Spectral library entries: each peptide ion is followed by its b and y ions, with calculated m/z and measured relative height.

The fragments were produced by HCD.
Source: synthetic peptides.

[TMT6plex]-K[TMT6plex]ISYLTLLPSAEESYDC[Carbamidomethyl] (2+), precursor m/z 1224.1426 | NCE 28
1646.029:2.0 "b11+",1574.992:2.0 "b10+",1390.907:80.0 "b8+",1384.594:2.0 "y12+",1283.546:2.0 "y11+",
1277.823:37.0 "b7+",1170.462:18.0 "y10+",1164.739:14.0 "b6+",1135.122:19.0 "b16++",1077.609:3.0 "b15++",
1063.692:15.0 "b5+",1057.378:100.0 "y9+",996.077:13.0 "b14++",960.325:1.0 "y8+",952.561:19.0 "b13++",
950.608:8.0 "b4+",888.040:10.0 "b12++",873.293:4.0 "y7+",823.518:2.0 "b11++",802.256:5.0 "y6+",
788.000:6.0 "b10++",787.544:4.0 "b3+",744.484:1.0 "b9++",700.512:8.0 "b2+",695.957:52.0 "b8++",
673.213:6.0 "y5+",587.428:7.0 "b1+",544.171:6.0 "y4+",457.139:8.0 "y3+",294.075:13.0 "y2+",
179.048:7.0 "y1+"

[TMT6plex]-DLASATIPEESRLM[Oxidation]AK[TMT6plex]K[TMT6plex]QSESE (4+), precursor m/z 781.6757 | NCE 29
1112.088:71.4 "y15++",901.519:14.3 "b7+",788.435:100.0 "b6+",741.728:71.4 "y15+++",687.387:42.8 "b5+",
623.349:42.8 "y12+++",616.350:28.6 "b4+",529.318:28.6 "b3+",458.281:14.3 "b2+",345.197:28.6 "b1+"

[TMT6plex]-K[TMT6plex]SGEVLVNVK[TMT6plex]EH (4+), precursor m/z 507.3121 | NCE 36
1072.677:3.0 "b6+",959.593:2.0 "b5+",954.557:2.0 "y6+",860.524:4.0 "b4+",855.489:8.0 "y5+",
741.446:5.0 "y4+",692.932:6.0 "b9++",643.398:36.0 "b8++",642.377:18.0 "y3+",624.391:54.0 "b11+++",
586.376:41.0 "b7++",581.376:45.0 "b10+++",536.842:100.0 "b6++",480.300:86.0 "b5++",477.782:2.0 "y6++",
430.766:52.0 "b4++",428.248:5.0 "y5++",371.226:7.0 "y4++",366.244:1.0 "b3++",337.734:2.0 "b2++",
321.692:4.0 "y3++",294.218:2.0 "b1++",285.119:8.0 "y2+",156.077:52.0 "y1+"

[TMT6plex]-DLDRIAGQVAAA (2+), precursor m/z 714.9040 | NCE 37
1268.716:3.0 "b10+",1197.679:3.0 "b9+",1098.610:9.0 "b8+",1084.611:12.0 "y11+",971.527:3.0 "y10+",
970.552:3.0 "b7+",856.500:15.0 "y9+",729.409:4.0 "b4+",670.380:46.0 "b11++",634.862:100.0 "b10++",
599.343:72.0 "b9++",573.308:21.0 "b3+",549.809:69.0 "b8++",485.780:8.0 "b7++",458.281:4.0 "b2+",
457.269:5.0 "b6++",345.197:16.0 "b1+",232.129:4.0 "y3+",161.092:13.0 "y2+"

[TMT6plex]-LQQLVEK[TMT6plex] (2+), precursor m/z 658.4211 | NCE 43
973.588:23.0 "y6+",940.567:26.0 "b6+",845.529:20.0 "y5+",811.524:41.0 "b5+",717.471:38.0 "y4+",
712.456:69.0 "b4+",604.387:51.0 "y3+",599.371:100.0 "b3+",505.318:72.0 "y2+",471.313:78.0 "b2+",
376.276:78.0 "y1+",343.254:96.0 "b1+"

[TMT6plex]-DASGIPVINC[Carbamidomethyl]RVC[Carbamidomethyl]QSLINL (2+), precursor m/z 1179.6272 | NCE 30
1943.020:1.0 "y17+",1855.988:2.0 "y16+",1685.883:26.0 "y14+",1489.761:4.0 "y12+",1376.677:6.0 "y11+",
1262.634:2.0 "y10+",1114.080:18.0 "b18++",1102.604:1.0 "y9+",1096.620:2.0 "b9+",1057.058:35.0 "b17++",
1000.516:25.0 "b16++",982.577:9.0 "b8+",943.974:10.0 "b15++",900.458:4.0 "b14++",869.493:11.0 "b7+",
770.425:3.0 "b6+",706.880:2.0 "b11++",673.372:100.0 "b5+",560.288:40.0 "b4+",503.266:13.0 "b3+",
416.234:13.0 "b2+",359.229:1.0 "y3+",345.197:32.0 "b1+",246.145:4.0 "y2+"

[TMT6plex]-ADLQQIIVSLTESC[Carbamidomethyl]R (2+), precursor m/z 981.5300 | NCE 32
1787.941:4.0 "b14+",1661.853:17.0 "y14+",1546.826:47.0 "y13+",1540.878:7.0 "b12+",1433.742:23.0 "y12+",
1411.836:4.0 "b11+",1310.788:4.0 "b10+",1305.683:28.0 "y11+",1197.704:13.0 "b9+",1177.625:30.0 "y10+",
1110.672:37.0 "b8+",1064.541:51.0 "y9+",1011.604:42.0 "b7+",951.456:36.0 "y8+",898.520:55.0 "b6+",
852.388:41.0 "y7+",785.435:54.0 "b5+",765.356:7.0 "y6+",657.377:38.0 "b4+",652.272:13.0 "y5+",
551.224:8.0 "y4+",529.318:31.0 "b3+",422.182:30.0 "y3+",416.234:100.0 "b2+",335.150:5.0 "y2+",
301.207:24.0 "b1+",175.119:17.0 "y1+"

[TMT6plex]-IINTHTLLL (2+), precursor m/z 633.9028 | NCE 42
808.488:4.1 "b5+",671.429:100.0 "b4+",570.381:63.5 "b3+",511.813:4.1 "b7++",456.338:25.7 "b2+",
455.271:68.9 "b6++",404.748:54.1 "b5++",343.254:31.1 "b1+",245.186:8.1 "y2+"

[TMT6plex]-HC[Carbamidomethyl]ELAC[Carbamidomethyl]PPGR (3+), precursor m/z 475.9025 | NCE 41
899.440:2.0 "y8+",840.424:10.0 "b5+",770.398:17.0 "y7+",769.386:20.0 "b4+",657.314:63.0 "y6+",
656.302:80.0 "b3+",586.277:38.0 "y5+",527.260:36.0 "b2+",426.246:100.0 "y4+",385.703:5.0 "y7++",
385.197:13.0 "b4++",367.229:100.0 "b1+",329.193:49.0 "y3+",329.160:22.0 "y6++",328.655:79.0 "b3++",
293.642:2.0 "y5++",264.134:42.0 "b2++",232.140:8.0 "y2+",213.627:12.0 "y4++",184.118:11.0 "b1++",
175.119:31.0 "y1+",165.100:2.0 "y3++"

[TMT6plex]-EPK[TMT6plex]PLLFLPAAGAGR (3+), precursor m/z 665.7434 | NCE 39
1396.897:2.0 "b8+",1283.813:2.0 "b7+",1182.699:31.0 "y12+",1136.744:3.0 "b6+",1085.647:3.0 "y11+",
1023.660:2.0 "b5+",972.562:11.0 "y10+",911.056:2.0 "b14++",859.478:22.0 "y9+",847.026:2.0 "b12++",
819.009:37.0 "y14++",818.516:2.0 "b11++",813.523:4.0 "b3+",782.997:4.0 "b10++",770.482:3.0 "y13++",
712.410:17.0 "y8+",698.952:32.0 "b8++",642.410:74.0 "b7++",599.326:100.0 "y7+",568.876:81.0 "b6++",
512.334:66.0 "b5++",502.273:15.0 "y6+",456.266:3.0 "b2+",455.792:7.0 "b4++",431.236:15.0 "y5+",
407.265:40.0 "b3++",359.213:80.0 "b1+",356.709:1.0 "y8++",303.178:2.0 "y3+",300.167:19.0 "y7++",
232.140:4.0 "y2+",175.119:21.0 "y1+"

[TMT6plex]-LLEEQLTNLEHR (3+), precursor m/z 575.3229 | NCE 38
1010.538:2.5 "y8+",955.566:7.5 "b6+",882.479:22.5 "y7+",842.482:68.8 "b5+",769.395:73.7 "y6+",
714.424:73.7 "b4+",668.347:51.3 "y5+",585.381:100.0 "b3+",554.305:51.3 "y4+",456.338:85.0 "b2+",
441.743:2.5 "y7++",441.220:31.2 "y3+",385.201:10.0 "y6++",343.254:41.3 "b1+",334.677:5.0 "y5++",
312.178:38.7 "y2+",277.656:3.8 "y4++",175.119:67.5 "y1+"

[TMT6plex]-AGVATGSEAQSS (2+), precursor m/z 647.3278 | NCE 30
1101.574:24.0 "b10+",973.515:100.0 "b9+",902.478:95.0 "b8+",773.435:39.0 "b7+",686.403:38.0 "b6+",
629.382:37.0 "b5+",528.334:59.0 "b4+",457.297:33.0 "b3+",193.082:30.0 "y2+"